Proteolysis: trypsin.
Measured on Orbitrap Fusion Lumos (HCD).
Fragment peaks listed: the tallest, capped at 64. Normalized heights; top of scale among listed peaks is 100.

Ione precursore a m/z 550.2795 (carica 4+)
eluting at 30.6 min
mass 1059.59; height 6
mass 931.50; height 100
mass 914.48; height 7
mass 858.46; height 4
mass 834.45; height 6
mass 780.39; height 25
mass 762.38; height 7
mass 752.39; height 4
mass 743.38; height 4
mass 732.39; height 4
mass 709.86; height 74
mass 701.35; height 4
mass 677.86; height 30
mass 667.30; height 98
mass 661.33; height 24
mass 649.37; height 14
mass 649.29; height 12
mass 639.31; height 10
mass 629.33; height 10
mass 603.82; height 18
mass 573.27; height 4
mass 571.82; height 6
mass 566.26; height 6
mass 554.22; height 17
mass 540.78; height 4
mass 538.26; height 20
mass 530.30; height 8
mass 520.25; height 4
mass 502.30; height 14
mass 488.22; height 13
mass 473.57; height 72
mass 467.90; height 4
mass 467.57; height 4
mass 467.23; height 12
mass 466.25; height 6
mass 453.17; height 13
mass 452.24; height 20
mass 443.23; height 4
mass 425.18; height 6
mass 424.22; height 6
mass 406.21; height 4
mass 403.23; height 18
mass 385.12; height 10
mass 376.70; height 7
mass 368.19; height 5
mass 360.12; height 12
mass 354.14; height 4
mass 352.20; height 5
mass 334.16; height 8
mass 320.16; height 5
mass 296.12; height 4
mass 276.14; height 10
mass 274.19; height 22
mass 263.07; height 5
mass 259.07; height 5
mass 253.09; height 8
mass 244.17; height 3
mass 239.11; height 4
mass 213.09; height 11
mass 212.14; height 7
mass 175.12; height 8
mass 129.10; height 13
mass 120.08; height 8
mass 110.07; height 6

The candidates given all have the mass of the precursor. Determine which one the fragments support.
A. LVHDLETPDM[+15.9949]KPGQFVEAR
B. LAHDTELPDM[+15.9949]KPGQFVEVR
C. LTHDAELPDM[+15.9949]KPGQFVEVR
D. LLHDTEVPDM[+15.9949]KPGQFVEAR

Answer: C

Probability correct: 0.99
Ion assignments:
m/z 110.07: imm(H)
m/z 120.08: imm(F)
m/z 175.12: y1
m/z 213.09: internal PD
m/z 239.11: internal TH
m/z 253.09: internal HD
m/z 263.07: internal DM[+15.9949]
m/z 274.19: y2
m/z 276.14: internal M[+15.9949]K
m/z 334.16: b6^2+
m/z 352.20: b3
m/z 354.14: internal THD
m/z 360.12: internal PDM[+15.9949]
m/z 403.23: y3
m/z 425.18: internal THDA
m/z 453.17: internal HDAE
m/z 466.25: y8^2+
m/z 467.23: b4
m/z 473.57: y12^3+
m/z 488.22: internal PDM[+15.9949]K
m/z 502.30: y4
m/z 520.25: b5-H2O
m/z 530.30: y9^2+
m/z 538.26: b5
m/z 571.82: y10-CH4SO^2+
m/z 603.82: y10^2+
m/z 629.33: y11-CH4SO^2+
m/z 639.31: a6
m/z 649.29: b6-H2O
m/z 649.37: y5
m/z 661.33: y11^2+
m/z 667.30: b6
m/z 677.86: y12-CH4SO^2+
m/z 701.35: y12-NH3^2+
m/z 709.86: y12^2+
m/z 752.39: a7
m/z 762.38: b7-H2O
m/z 780.39: b7
m/z 834.45: y7
m/z 914.48: y8-NH3
m/z 931.50: y8
m/z 1059.59: y9